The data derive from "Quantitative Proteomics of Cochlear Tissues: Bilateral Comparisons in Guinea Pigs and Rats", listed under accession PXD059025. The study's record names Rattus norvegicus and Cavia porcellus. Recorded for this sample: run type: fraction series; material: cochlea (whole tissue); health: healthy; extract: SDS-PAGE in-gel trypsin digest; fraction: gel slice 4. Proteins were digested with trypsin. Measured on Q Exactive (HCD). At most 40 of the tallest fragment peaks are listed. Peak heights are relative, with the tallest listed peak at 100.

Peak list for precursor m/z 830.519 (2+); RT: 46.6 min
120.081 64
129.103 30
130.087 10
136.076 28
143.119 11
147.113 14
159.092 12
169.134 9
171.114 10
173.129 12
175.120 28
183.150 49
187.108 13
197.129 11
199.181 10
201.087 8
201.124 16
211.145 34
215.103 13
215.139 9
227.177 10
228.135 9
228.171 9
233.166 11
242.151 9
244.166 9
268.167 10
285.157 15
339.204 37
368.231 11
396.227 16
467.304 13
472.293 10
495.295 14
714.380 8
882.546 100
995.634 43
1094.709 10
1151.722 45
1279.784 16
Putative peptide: AVPLQGVLPSLLSPLR (near certain)
Modifications: none | Calculated mass: 1659.0083 Da | Bond coverage: 9 of 15 | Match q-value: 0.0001 | Protein: Collagen type VI alpha 3 chain (COL6A3, A0A286XZP1)
Fragment matches:
* 175.12 = y1
* 472.29 = y4
* 882.55 = y8
* 995.63 = y9
* 1094.71 = y10
* 1151.72 = y11
* 1279.78 = y12
* 171.11 = b2
* 268.17 = b3
* 368.23 = y3-NH3
* 143.12 = a2
* 285.16 = int(QGV)
* 339.20 = int(PLQ)
* 396.23 = int(PLQG)
* 495.30 = int(PLQGV)